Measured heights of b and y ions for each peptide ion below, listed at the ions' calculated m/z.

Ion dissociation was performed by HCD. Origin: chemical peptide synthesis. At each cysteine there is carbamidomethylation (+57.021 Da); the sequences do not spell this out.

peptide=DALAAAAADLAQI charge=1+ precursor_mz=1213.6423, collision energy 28
<pre>
260.160:68 [y2]
300.155:121 [b3]
331.198:35 [y3]
371.193:257 [b4]
442.230:509 [b5]
444.282:17 [y4]
513.267:838 [b6]
584.304:1000 [b7]
630.346:24 [y6]
655.341:533 [b8]
701.383:24 [y7]
770.368:744 [b9]
772.420:30 [y8]
883.452:429 [b10]
954.489:168 [b11]
1082.548:24 [b12]
</pre>

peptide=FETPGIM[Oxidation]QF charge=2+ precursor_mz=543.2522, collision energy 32
<pre>
166.086:682 [y1]
277.118:1000 [b2]
294.145:106 [y2]
378.166:288 [b3]
441.180:237 [y3]
645.324:204 [b6]
708.339:458 [y6]
809.386:175 [y7]
</pre>

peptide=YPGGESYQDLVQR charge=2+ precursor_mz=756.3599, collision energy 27
<pre>
175.119:45 [y1]
261.123:73 [b2]
303.178:65 [y2]
318.145:36 [b3]
375.166:27 [b4]
402.246:50 [y3]
461.243:2 [y7²⁺]
504.209:63 [b5]
504.759:3 [y8²⁺]
515.330:110 [y4]
569.280:1 [y9²⁺]
591.241:26 [b6]
597.791:4 [y10²⁺]
626.302:17 [y11²⁺]
630.357:71 [y5]
674.828:1000 [y12²⁺]
754.304:13 [b7]
758.416:93 [y6]
882.363:10 [b8]
921.479:71 [y7]
997.390:36 [b9]
1008.511:127 [y8]
1110.474:9 [b10]
1137.553:34 [y9]
1194.575:53 [y10]
1209.542:11 [b11]
1251.596:179 [y11]
1337.601:7 [b12]
1348.649:20 [y12]
</pre>

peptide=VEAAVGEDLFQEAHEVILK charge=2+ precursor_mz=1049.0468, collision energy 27
<pre>
147.113:125 [y1]
229.118:197 [b2]
260.197:330 [y2]
300.155:379 [b3]
371.193:927 [b4]
373.281:276 [y3]
470.261:320 [b5]
472.349:146 [y4]
527.282:93 [b6]
601.392:129 [y5]
656.325:135 [b7]
721.388:45 [y12²⁺]
738.451:246 [y6]
748.854:32 [b14²⁺]
771.352:208 [b8]
785.909:41 [y13²⁺]
809.488:196 [y7]
813.376:95 [b15²⁺]
814.420:517 [y14²⁺]
862.910:124 [b16²⁺]
863.954:460 [y15²⁺]
884.436:135 [b9]
899.473:405 [y16²⁺]
919.452:93 [b17²⁺]
934.991:647 [y17²⁺]
938.531:215 [y8]
975.994:38 [b18²⁺]
999.513:109 [y18²⁺]
1031.504:177 [b10]
1066.589:323 [y9]
1159.563:53 [b11]
1213.658:415 [y10]
1288.606:54 [b12]
1326.742:251 [y11]
1359.643:29 [b13]
1441.769:326 [y12]
1496.702:79 [b14]
1570.811:170 [y13]
1625.744:95 [b15]
1627.833:1000 [y14]
1724.813:149 [b16]
1726.901:203 [y15]
1797.938:33 [y16]
1837.897:157 [b17]
1868.975:23 [y17]
1950.981:51 [b18]
</pre>

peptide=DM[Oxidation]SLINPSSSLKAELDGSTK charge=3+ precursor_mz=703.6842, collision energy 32
<pre>
147.113:109 [y1]
248.160:88 [y2]
263.070:529 [b2]
335.193:109 [y3]
350.102:310 [b3]
392.214:235 [y4]
463.186:107 [b4]
474.753:17 [y9²⁺]
507.241:65 [y5]
576.270:19 [b5]
618.328:29 [y12²⁺]
620.325:87 [y6]
661.844:78 [y13²⁺]
690.313:19 [b6]
710.370:1000 [y14²⁺]
749.368:98 [y7]
767.391:776 [y15²⁺]
820.405:271 [y8]
823.933:545 [y16²⁺]
880.475:137 [y17²⁺]
923.991:438 [y18²⁺]
948.500:146 [y9]
1061.584:30 [y10]
1148.616:79 [y11]
1235.648:69 [y12]
1419.733:141 [y14]
</pre>

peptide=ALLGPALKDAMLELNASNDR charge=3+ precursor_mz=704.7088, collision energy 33
<pre>
175.119:446 [y1]
185.128:459 [b2]
298.213:60 [b3]
355.234:57 [b4]
404.189:41 [y3]
452.287:36 [b5]
491.221:445 [y4]
516.259:192 [y9²⁺]
523.324:35 [b6]
562.258:524 [y5]
636.408:62 [b7]
676.301:1000 [y6]
789.385:563 [y7]
795.401:51 [y14²⁺]
879.446:52 [y16²⁺]
907.957:148 [y17²⁺]
918.428:461 [y8]
950.567:213 [b10]
964.499:124 [y18²⁺]
969.504:52 [b19²⁺]
1031.512:214 [y9]
1081.607:286 [b11]
1162.552:65 [y10]
1233.589:54 [y11]
1348.616:66 [y12]
</pre>

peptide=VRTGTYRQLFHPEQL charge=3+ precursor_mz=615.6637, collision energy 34
<pre>
132.102:205 [y1]
256.177:23 [b2]
260.160:95 [y2]
357.224:9 [b3]
389.203:11 [y3]
414.246:20 [b4]
417.733:55 [b7²⁺]
481.762:38 [b8²⁺]
486.256:120 [y4]
515.294:12 [b5]
538.304:111 [b9²⁺]
584.317:21 [y9²⁺]
611.838:370 [b10²⁺]
680.368:1000 [b11²⁺]
728.894:22 [b12²⁺]
834.458:11 [b7]
857.445:22 [b14²⁺]
1222.669:25 [b10]
</pre>

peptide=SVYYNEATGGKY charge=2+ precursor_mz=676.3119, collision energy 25
<pre>
182.081:64 [y1]
187.108:406 [b2]
310.176:39 [y2]
350.171:263 [b3]
367.198:42 [y3]
420.198:5 [y8²⁺]
424.219:141 [y4]
501.730:14 [y9²⁺]
513.234:37 [b4]
525.267:172 [y5]
583.262:524 [y10²⁺]
585.775:8 [b11²⁺]
596.304:168 [y6]
627.277:12 [b5]
632.796:18 [y11²⁺]
725.346:128 [y7]
756.320:24 [b6]
827.357:13 [b7]
839.389:542 [y8]
928.405:9 [b8]
985.426:43 [b9]
1002.453:611 [y9]
1042.448:14 [b10]
1165.516:1000 [y10]
1170.543:11 [b11]
</pre>